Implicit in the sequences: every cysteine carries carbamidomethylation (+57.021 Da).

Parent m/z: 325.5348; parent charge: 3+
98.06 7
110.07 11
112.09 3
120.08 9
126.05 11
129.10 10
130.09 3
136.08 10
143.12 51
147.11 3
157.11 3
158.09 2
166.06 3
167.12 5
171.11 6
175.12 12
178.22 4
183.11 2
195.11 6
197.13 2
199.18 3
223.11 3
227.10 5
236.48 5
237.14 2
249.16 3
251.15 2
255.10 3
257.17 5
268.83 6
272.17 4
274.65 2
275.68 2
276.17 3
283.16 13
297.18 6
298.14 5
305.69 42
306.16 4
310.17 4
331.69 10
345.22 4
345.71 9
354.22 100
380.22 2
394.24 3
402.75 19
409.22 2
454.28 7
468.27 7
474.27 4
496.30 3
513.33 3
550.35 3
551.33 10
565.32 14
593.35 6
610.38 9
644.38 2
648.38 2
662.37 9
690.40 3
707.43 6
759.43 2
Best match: RRPRPHR
Posterior probability: 85%
Alternative assignments: other (15%)
Mods: none
Chemical formula: C40H71N21O8
Precursor error: +3.2 ppm
Share of listed intensity explained: 15%
Cleavages seen: 4 of 6
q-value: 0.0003
Protein match: Centromere protein U (CENPU, Q71F23)
Protein positions: 7-13
Organism: Homo sapiens
Peaks accounted for: y1 175.12; y3 409.22; y4 565.32; y4²⁺ 283.16; y5 662.37; y5²⁺ 331.69; b2²⁺ 157.11; y1-NH3 158.09; y4-NH3²⁺ 274.65; immonium H 110.07; immonium R-NH3 112.09

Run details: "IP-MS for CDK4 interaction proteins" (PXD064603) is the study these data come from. The sample was prepared from Homo sapiens. Proteins were cut into peptides with trypsin. The spectra come from Orbitrap Fusion Lumos, and fragmentation was by HCD.